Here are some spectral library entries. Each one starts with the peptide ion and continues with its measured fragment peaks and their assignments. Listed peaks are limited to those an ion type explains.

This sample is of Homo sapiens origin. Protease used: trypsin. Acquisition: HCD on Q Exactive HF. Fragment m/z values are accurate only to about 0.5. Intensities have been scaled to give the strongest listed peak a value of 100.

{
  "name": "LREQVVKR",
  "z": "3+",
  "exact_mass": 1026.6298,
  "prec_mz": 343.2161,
  "mzs": [157.11,175.11,252.22,270.13,285.20,286.13,303.19,385.22,399.27,402.22,403.22,457.85,501.33,510.25,527.29,528.37],
  "intensities": [8,100,7,29,9,27,65,10,32,71,13,10,15,7,51,18],
  "ion": ["y1-H2O","y1","b2-H2O","b2","y2-H2O or b7(3+)","y2-NH3","y2","y3-NH3","b3","y3","y3+i","y7(2+)","y4","b4-NH3","b4","b4+i"]
}
Assignment confidence: 0.99

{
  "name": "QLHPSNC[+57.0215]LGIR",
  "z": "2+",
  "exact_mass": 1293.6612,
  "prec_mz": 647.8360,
  "mzs": [175.15,214.22,224.12,328.17,361.22,362.20,379.17,380.18,518.27,527.40,618.29,732.39,819.42,898.50,899.38,916.47,917.42,1053.51],
  "intensities": [11,5,12,4,11,12,13,3,13,10,4,5,9,4,5,100,18,10],
  "ion": ["y1","a2","b2-H2O","y3-NH3","b3-H2O","b3-NH3","b3","b3+i","y9-H2O(2+)","y9(2+)","y5","y6","y7","y8-H2O","y8-NH3","y8","y8+i","y9"]
}
Assignment confidence: 0.99

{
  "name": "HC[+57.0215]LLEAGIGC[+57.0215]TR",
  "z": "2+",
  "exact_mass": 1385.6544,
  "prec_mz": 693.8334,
  "mzs": [175.16,259.11,270.21,276.20,298.11,393.21,411.19,493.28,496.19,524.24,636.29,663.40,684.99,724.37,734.37,863.39,864.37,976.48,977.37,1089.58,1090.61,1249.59,1250.67],
  "intensities": [27,10,15,6,67,31,20,13,6,12,9,27,8,6,55,50,7,55,7,100,16,89,15],
  "ion": ["y1","y2-NH3","a2","y2","b2","b3-H2O","b3","y4","a4","b4","b5-NH3","y6","parent-H2O(2+)","b6","y7","y8","y8+i","y9","y9+i","y10","y10+i","y11","y11+i"]
}
Assignment confidence: 0.99